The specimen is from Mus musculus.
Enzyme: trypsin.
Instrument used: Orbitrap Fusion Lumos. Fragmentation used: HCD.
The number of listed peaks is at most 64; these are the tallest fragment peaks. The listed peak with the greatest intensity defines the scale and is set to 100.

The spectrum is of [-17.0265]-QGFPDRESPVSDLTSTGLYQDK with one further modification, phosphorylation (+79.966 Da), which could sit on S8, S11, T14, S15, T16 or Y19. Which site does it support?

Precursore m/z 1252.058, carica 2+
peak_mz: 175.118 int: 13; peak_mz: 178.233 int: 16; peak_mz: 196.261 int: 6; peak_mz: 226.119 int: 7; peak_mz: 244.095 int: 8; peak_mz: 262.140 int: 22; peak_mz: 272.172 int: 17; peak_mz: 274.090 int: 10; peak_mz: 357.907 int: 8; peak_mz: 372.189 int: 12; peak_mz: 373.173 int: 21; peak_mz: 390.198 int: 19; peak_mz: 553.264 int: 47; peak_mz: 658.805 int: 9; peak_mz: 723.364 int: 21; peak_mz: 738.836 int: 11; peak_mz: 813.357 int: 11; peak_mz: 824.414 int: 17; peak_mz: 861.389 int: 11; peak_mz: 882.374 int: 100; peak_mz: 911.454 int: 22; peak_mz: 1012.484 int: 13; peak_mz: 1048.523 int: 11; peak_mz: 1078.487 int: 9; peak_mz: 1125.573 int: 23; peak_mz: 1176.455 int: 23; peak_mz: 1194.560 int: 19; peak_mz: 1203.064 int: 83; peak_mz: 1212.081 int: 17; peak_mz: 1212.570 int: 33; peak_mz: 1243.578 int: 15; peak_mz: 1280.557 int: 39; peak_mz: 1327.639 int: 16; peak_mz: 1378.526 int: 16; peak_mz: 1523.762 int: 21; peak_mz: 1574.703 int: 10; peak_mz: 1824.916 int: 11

Position of the modification: S8. Written out: [-17.0265]-QGFPDRES[+79.9663]PVSDLTSTGLYQDK. b10 at 1176.455, y12 at 1327.639 and y14 at 1523.762: consistent with S8, not with S11. Checked against y10 at 1125.573, b10 at 1176.455 and y14 at 1523.762: S8 fits, no fit for T14. The modification must be on S8, not on S15, to fit y8 at 911.454, y10 at 1125.573 and b10 at 1176.455.

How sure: 99%
Assignments: 244.10 = internal QD; 262.14 = y2; 372.19 = y3-H2O; 373.17 = y3-NH3; 390.20 = y3; 553.26 = y4; 723.36 = y6; 813.36 = b7; 824.41 = y7; 882.37 = b8-H3PO4; 911.45 = y8; 1012.48 = y9; 1078.49 = b10-H3PO4; 1125.57 = y10; 1176.46 = b10; 1203.06 = parent-H3PO4^2+; 1280.56 = b12-H3PO4; 1327.64 = y12; 1378.53 = b12; 1523.76 = y14